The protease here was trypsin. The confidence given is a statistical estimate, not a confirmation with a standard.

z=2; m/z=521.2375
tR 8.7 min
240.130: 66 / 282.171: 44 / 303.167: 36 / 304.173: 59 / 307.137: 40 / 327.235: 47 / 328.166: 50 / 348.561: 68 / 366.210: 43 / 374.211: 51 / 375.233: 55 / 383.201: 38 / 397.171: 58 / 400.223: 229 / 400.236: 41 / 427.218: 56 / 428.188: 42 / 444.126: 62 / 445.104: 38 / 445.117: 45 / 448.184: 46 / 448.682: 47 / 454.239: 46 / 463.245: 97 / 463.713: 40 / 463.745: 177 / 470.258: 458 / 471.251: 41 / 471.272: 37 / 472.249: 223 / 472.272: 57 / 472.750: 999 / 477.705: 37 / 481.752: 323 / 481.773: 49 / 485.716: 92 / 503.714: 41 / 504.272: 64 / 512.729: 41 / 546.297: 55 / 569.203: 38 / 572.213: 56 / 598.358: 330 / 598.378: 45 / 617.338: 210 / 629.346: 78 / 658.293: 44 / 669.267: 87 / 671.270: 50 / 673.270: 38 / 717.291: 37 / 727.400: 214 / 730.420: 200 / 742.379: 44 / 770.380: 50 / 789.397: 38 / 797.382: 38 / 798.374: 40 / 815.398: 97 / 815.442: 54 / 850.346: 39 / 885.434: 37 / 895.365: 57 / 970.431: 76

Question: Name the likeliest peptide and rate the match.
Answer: AY(+79.97)EKPPEK 99%

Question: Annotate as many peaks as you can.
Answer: 448.184 is b7(2+); 448.682 is b7(2+)+i; 470.258 is y4; 472.249 is precursor-H3PO4(2+); 485.716 is y7(2+); 512.729 is precursor-NH3(2+); 572.213 is b4; 598.358 is y5; 669.267 is b5; 727.400 is y6; 895.365 is b7; 970.431 is y7

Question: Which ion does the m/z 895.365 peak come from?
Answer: The signal at m/z 895.365 corresponds to b7, namely the first 7 residues (AYEKPPE), charge 1+.

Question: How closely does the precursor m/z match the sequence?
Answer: Using the theoretical m/z of 521.2363, one obtains an error of +2.4 ppm.